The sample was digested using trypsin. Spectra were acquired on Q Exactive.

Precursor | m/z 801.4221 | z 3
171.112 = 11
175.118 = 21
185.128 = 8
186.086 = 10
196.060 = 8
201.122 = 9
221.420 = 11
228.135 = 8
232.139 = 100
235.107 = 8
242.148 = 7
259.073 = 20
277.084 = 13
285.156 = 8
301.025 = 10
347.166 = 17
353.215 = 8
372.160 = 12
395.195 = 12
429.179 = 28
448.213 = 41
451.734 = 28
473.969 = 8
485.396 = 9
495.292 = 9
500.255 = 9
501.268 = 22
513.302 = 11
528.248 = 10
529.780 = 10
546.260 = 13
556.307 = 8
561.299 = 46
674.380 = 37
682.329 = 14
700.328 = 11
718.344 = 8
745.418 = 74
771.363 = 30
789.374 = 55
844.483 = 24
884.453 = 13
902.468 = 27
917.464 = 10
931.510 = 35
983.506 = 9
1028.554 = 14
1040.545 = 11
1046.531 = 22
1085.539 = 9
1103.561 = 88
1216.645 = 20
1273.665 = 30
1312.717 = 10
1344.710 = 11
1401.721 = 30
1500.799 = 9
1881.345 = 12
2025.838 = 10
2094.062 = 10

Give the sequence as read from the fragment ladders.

Charge 3+ and m/z 801.4221 put the neutral mass of the precursor at 2401.244 Da.

y series, read from the C-terminus, starting from water plus a proton (19.018):
y1 175.118: +156.100 = R
y2 232.139: +57.021 = G
y3 347.166: +115.027 = D
y4 448.213: +101.047 = T
y5 561.299: +113.086 = L/I
y6 674.380: +113.081 = L/I
y7 745.418: +71.038 = A
y8 844.483: +99.065 = V
y9 931.510: +87.027 = S
y10 1046.531: +115.021 = D
y11 1103.561: +57.030 = G
y12 1216.645: +113.084 = L/I
y13 1273.665: +57.020 = G
y14 1344.710: +71.045 = A
y15 1401.721: +57.011 = G
y16 1500.799: +99.078 = V
Step from the final y ion to the whole peptide (MH+): 901.45 = residues left unassigned

b fragments, read from the N-terminus, starting with one proton (1.007):
b2 277.084: +276.077 = a gap that could be E + M(+15.99)
b(n) 546.260: +269.176 = a gap that could be L/I + R
b(n) 718.344: +172.084 = a gap that could be A + T
b(n) 789.374: +71.030 = A
b(n) 902.468: +113.094 = L/I

Putting the steps together: {276.077}{269.176}{172.084}ALVGAGLGDSVALLTDGR. This is not a full sequence. Each L may be isoleucine.

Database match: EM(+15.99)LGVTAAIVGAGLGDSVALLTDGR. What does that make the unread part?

EM(+15.99) weighs 276.078, for the gap of 276.077.
LGV weighs 269.174, for the gap of 269.176.
TA weighs 172.085, for the gap of 172.084.
Calculated mass 2401.252 Da; observed 2401.244 Da.

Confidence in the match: secure, 99%
Peaks accounted for: 171.112 = internal LG, 175.118 = y1, 185.128 = internal AI, 186.086 = internal GAG, 201.122 = internal VT, 228.135 = internal VGA, 232.139 = y2, 242.148 = internal AGL, 259.073 = b2-H2O, 277.084 = b2, 285.156 = internal VGAG, 347.166 = y3, 372.160 = b3-H2O, 429.179 = b4-H2O, 448.213 = y4, 528.248 = b5-H2O, 546.260 = b5, 561.299 = y5, 674.380 = y6, 700.328 = b7-H2O, 718.344 = b7, 745.418 = y7, 771.363 = b8-H2O, 789.374 = b8, 844.483 = y8, 884.453 = b9-H2O, 902.468 = b9, 931.510 = y9, 983.506 = b10-H2O, 1040.545 = b11-H2O, 1046.531 = y10, 1085.539 = y11-H2O, 1103.561 = y11, 1216.645 = y12, 1273.665 = y13, 1344.710 = y14, 1401.721 = y15, 1500.799 = y16